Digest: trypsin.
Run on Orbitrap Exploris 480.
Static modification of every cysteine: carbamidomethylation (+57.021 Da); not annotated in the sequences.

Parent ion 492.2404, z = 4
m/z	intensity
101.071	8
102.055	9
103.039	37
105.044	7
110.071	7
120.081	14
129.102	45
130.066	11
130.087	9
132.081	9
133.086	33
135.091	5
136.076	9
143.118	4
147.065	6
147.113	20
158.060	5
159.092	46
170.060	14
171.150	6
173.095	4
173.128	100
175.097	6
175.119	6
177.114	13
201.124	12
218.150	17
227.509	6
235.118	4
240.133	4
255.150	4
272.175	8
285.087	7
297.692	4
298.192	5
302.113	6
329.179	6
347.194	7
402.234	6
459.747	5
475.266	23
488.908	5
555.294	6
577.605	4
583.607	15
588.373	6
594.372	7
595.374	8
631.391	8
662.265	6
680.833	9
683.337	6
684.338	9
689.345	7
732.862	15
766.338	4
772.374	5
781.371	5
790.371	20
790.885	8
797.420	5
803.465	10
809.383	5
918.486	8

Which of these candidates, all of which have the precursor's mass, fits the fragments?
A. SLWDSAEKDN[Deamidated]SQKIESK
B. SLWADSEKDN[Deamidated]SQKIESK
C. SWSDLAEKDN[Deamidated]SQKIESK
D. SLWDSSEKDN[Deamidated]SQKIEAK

Best fit: D
Matched b and y ions by option: 6 for A, 3 for B, 2 for C and 14 for D.

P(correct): 0.98
Matched peaks: y(1) at 147.113, y(2) at 218.150, y(3) at 347.194, y(5) at 588.373, y(7) at 803.465, y(7) 2+ at 402.234, y(8) at 918.486, y(8) 2+ at 459.747, y(12) 2+ at 689.345, y(13) 2+ at 732.862, y(13) 3+ at 488.908, y(14) 2+ at 790.371, b(2) at 201.124, b(15) 3+ at 583.607, y(1)-H2O at 129.102, y(1)-NH3 at 130.087, y(3)-H2O at 329.179, y(12)-NH3 2+ at 680.833, y(14)-H2O 2+ at 781.371, a(2) at 173.128, WD internal at 302.113, Q immonium at 101.071, E immonium at 102.055, W immonium at 159.092